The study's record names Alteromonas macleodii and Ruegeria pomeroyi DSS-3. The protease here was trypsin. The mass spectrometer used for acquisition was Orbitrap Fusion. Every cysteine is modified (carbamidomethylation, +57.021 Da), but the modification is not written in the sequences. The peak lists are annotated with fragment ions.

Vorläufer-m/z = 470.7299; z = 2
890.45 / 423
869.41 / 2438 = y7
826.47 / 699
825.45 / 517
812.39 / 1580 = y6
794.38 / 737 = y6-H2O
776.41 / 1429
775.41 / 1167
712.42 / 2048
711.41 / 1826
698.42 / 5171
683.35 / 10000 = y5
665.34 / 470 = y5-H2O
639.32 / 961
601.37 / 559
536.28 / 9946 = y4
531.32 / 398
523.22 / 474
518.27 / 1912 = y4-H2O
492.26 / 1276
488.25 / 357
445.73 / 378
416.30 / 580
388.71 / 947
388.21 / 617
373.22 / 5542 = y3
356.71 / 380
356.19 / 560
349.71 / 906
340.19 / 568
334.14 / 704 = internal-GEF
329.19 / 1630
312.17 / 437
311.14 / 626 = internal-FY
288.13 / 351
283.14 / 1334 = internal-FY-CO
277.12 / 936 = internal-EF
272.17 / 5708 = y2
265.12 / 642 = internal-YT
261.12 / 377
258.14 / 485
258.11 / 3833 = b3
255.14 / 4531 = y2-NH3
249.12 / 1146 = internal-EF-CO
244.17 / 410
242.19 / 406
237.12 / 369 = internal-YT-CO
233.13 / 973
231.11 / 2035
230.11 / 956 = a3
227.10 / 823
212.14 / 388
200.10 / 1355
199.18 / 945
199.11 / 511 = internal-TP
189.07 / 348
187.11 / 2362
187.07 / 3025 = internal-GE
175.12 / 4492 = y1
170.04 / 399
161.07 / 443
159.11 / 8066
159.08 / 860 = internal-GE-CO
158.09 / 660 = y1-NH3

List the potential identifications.
AGEFYTPR - 99%
Probable second peptide in the scan: SVAAGMNPM[+15.9949]DLKR (3+), giving b2 187.11, b3 258.14, y3 416.30, y4 531.32, y6 775.41